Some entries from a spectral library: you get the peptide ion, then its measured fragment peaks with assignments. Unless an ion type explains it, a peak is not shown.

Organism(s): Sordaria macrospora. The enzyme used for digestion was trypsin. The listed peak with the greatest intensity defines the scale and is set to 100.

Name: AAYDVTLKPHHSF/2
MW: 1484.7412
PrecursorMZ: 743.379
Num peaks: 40
115.087 17 a2
136.076 88 Y immonium
143.081 28 b2
173.128 7 int VT-CO
201.123 9 int VT
225.098 16 int HS
235.119 19 int PH
251.102 6 int YD-CO
253.119 7 y2
275.123 9 int HH
279.097 41 int YD
306.143 12 b3
350.133 21 int AYD
363.213 7 int KPH
372.170 34 y3-H2O
378.166 8 int YDV
390.176 57 y3
421.170 53 b4
449.202 6 int AYDV
459.208 10 int PHHS
500.273 10 int KPHH
509.224 6 y4-H2O
520.237 13 b5
527.233 16 y4
603.282 13 b6-H2O
606.277 27 y5-H2O
621.286 9 b6
624.287 100 y5
663.337 10 y11-H2O^2+
672.340 8 y11^2+
716.359 9 b7-H2O
734.372 27 b7
752.384 36 y6
865.469 28 y7
948.503 11 y8-H2O
966.512 84 y8
1065.574 29 y9
1096.577 23 b10
1180.609 31 y10
1343.665 9 y11
Conf.: very high, 99%

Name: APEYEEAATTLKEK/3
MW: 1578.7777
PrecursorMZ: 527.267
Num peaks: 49
129.102 62 y1-H2O
130.086 17 y1-NH3
136.075 29 Y immonium
141.102 56 a2
147.113 18 y1
169.097 36 b2
187.143 5 int TL-CO
199.107 26 int PE-CO
215.139 8 int TL
227.102 50 int PE
241.081 5 int EE-H2O
242.186 7 int LK
258.144 15 y2-H2O
259.092 12 int EE
265.118 44 int EY-CO
275.102 12 int EY-H2O
276.155 22 y2
293.112 30 int EY
298.140 18 b3
312.117 9 int EEA-H2O
330.129 9 int EEA
360.218 8 y6^2+
390.164 25 int PEY
404.144 5 int EYE-H2O
404.248 41 y3
422.155 13 int EYE
431.255 5 y8^2+
493.190 5 int YEEA
517.333 42 y4
519.209 29 int PEYE
551.291 5 y10-H2O^2+
590.242 18 b5
618.382 74 y5
641.828 7 y11^2+
648.249 41 int PEYEE
691.288 11 a6
697.345 7 y12-H2O^2+
701.271 9 b6-H2O
719.284 74 b6
719.425 100 y6
754.874 6 y13^2+
772.453 10 y7-H2O
790.318 34 b7
790.463 58 y7
843.498 6 y8-H2O
861.505 40 y8
972.525 10 y9-H2O
990.541 33 y9
1119.573 18 y10
Conf.: very high, 99%

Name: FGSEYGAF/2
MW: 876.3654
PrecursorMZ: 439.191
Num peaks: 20
120.081 93 F immonium
129.066 2 int GA
136.076 8 Y immonium
145.061 1 int GS
166.086 100 y1
177.102 1 a2
199.072 2 int SE-H2O
205.097 4 b2
217.083 3 int SE
219.114 2 y2-H2O
221.093 4 int YG
237.124 7 y2
265.119 2 int EY-CO
274.119 3 b3-H2O
275.102 1 int EY-H2O
292.129 7 b3
293.115 2 int EY
403.162 4 b4-H2O
421.171 4 b4
623.241 2 b6-H2O
Conf.: very high, 98%

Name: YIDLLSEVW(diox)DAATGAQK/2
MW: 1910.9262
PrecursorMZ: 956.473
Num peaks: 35
147.113 4 y1
159.092 3 W immonium
199.180 2 int LL-CO
201.123 6 int LS
227.176 2 int LL
229.118 15 int ID
249.160 34 a2
257.160 3 y2-H2O
258.145 6 y2-NH3
275.170 2 y2
277.155 20 b2
316.147 2 int SEV
342.202 23 int IDL
392.180 75 b3
403.229 17 y4
455.287 2 int IDLL
477.270 14 a4
504.277 21 y5
505.266 27 b4
575.316 11 y6
618.352 4 b5
646.351 14 y7
761.375 9 y8
962.424 7 y9-NH3
979.445 25 y9
1078.514 27 y10
1189.549 2 y11-H2O
1207.561 22 y11
1276.569 10 y12-H2O
1277.556 3 y12-NH3
1294.590 100 y12
1389.653 3 y13-H2O
1407.677 33 y13
1408.647 3 b12
1635.781 15 y15
Conf.: high, 90%

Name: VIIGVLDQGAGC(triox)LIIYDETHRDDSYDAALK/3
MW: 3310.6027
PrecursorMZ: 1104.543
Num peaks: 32
256.165 3 int AAL
260.197 4 y2
270.180 8 int IGV
326.243 2 b3
331.233 3 y3
355.270 4 a4
383.265 15 b4
402.271 13 y4
454.339 4 a5
482.333 11 b5
517.297 3 y5
595.419 2 b6
767.392 9 y7
838.495 2 b8
882.422 3 y8
891.394 3 y15-NH3^2+
997.437 3 y9
1023.580 4 b11
1153.541 3 y10
1237.568 3 y22^2+
1359.087 3 y24^2+
1391.646 8 y12
1415.624 2 y25^2+
1520.688 17 y13
1635.727 34 y14
1798.788 92 y15
1893.851 4 y16-H2O
1911.857 100 y16
2024.946 45 y17
2138.035 16 y18
2346.071 6 y20
2585.160 14 y23-NH3
Conf.: high, 90%